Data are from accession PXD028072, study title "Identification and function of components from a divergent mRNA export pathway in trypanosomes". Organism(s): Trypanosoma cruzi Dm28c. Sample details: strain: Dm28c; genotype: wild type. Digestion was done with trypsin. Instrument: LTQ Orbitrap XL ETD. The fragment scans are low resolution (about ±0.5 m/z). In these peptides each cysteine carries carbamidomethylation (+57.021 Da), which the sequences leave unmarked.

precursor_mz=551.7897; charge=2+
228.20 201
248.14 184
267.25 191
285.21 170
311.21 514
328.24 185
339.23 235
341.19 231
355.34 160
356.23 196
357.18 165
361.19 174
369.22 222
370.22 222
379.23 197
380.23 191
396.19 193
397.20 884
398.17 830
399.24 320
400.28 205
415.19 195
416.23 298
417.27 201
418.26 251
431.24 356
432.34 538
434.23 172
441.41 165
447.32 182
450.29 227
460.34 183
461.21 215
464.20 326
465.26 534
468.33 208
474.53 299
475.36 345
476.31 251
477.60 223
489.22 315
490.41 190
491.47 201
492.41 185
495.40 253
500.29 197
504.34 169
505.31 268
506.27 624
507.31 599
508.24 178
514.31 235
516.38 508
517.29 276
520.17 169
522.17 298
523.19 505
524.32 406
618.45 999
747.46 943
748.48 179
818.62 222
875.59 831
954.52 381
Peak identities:
248.14 → y2
361.19 → y3
432.34 → y4
618.45 → y6
747.46 → y7
818.62 → y8
875.59 → y9
495.40 → y10(2+)
228.20 → b2
285.21 → b3
356.23 → b4
267.25 → b3-H2O
339.23 → b4-NH3
468.33 → b5-NH3
328.24 → a4
748.48 → y7+i
Call: LNGAEGEALTK
Match probability: 99%
Modified residues: none; Formula: C46H79N13O18; Theoretical neutral mass: 1101.5666 Da; Precursor error: -1.6 ppm; Bond coverage: 8 of 10; Stretches of unproven order: G6-E7, T10-K11